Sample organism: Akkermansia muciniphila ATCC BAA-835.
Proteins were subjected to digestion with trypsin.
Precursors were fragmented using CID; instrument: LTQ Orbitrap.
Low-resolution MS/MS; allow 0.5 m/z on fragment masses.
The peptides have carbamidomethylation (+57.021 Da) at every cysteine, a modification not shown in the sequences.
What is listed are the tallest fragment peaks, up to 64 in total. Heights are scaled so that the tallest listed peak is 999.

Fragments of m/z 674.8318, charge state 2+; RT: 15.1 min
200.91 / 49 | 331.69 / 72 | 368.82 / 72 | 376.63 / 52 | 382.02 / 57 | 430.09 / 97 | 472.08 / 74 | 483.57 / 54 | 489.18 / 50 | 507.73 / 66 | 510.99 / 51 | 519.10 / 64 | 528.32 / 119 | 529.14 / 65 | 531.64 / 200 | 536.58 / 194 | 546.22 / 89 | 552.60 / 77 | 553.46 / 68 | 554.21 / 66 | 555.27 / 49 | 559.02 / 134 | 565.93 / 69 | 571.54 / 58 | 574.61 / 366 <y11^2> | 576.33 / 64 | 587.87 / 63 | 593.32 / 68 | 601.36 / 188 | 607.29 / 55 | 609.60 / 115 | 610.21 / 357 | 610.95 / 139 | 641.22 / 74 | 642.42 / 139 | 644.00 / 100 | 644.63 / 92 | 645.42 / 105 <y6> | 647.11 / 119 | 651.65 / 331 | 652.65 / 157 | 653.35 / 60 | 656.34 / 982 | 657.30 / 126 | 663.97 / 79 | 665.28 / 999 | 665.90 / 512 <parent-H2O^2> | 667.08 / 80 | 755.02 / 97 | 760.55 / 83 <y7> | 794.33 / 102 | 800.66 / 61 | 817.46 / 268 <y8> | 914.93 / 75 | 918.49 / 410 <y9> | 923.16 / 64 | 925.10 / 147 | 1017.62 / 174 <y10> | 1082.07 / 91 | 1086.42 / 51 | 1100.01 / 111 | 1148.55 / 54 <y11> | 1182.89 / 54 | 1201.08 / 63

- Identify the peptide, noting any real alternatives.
  #1 TVMVTGDNPSTAR (very strong)

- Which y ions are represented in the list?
  y6, y7, y8, y9, y10 and y11.

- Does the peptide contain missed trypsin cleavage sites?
  None were missed.